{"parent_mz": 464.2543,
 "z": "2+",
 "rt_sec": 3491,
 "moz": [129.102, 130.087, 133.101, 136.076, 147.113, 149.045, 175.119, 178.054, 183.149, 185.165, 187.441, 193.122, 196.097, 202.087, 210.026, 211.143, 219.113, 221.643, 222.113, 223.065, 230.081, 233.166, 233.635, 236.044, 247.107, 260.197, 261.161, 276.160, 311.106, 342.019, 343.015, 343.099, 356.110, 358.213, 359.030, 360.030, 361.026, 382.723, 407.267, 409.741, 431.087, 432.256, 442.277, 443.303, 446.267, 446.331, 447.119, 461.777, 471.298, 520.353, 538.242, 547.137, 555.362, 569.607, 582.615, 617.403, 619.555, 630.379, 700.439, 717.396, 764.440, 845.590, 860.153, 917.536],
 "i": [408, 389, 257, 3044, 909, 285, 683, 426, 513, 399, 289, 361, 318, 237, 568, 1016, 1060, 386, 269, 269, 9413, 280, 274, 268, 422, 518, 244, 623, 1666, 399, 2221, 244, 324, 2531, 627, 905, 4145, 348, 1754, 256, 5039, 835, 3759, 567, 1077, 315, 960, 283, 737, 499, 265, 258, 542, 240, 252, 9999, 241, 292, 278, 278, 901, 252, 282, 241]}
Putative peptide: YM(ox)PIFLK (confidence 99%)
Mods: oxidation on M2; Calculated mass: 926.4936 Da; Precursor mass error: +0.5 ppm; Bonds covered: 6 of 6
Ions assigned: 617.403 y5, 136.076 immonium Y, 358.213 internal PIF, 407.267 y3, 311.106 b2, 147.113 y1, 764.440 y6, 432.256 prec-CH4SO++, 471.298 internal PIFL, 260.197 y2, 520.353 y4, 247.107 b2-CH4SO, 129.102 y1-H2O, 130.087 y1-NH3, 382.723 y6++, 700.439 y6-CH4SO, 717.396 b6-CH4SO

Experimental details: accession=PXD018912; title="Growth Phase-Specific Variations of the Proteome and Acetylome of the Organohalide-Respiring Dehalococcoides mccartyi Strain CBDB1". Organism of origin: Dehalococcoides mccartyi CBDB1. Conditions of this sample: strain: CBDB1; material: cells; medium: carbonate-buffered synthetic medium with acetate, hydrogen and 1,2,3-trichlorobenzene. The digestion used trypsin.